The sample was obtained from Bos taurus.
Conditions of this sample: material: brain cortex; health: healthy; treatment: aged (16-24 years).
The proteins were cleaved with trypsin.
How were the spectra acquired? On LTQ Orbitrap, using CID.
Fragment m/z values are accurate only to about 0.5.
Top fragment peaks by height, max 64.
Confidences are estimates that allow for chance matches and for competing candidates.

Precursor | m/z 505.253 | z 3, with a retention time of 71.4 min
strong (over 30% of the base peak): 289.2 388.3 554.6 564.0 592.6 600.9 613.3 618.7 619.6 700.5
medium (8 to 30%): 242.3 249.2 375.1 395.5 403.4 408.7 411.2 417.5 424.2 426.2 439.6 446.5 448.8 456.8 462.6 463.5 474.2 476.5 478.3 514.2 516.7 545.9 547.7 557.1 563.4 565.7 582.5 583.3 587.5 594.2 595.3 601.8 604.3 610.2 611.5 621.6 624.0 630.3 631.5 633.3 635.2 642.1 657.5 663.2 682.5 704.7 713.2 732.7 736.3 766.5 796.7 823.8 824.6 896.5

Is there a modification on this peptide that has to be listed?
No modification to report.

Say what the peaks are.
289.2 [y(3) +GGR]; 388.3 [y(4) +V]; 554.6 [y(11)^2]; 896.5 [b(8)]; 448.8 [b(8)^2]; 564.0 [b(10)^2 +MV]; 613.3 [b(11)^2 +V]; 642.1 [b(12)^2 +G]

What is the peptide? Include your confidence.
RSYVSSSEMVVGGR
P(correct): 95%
Could also be: none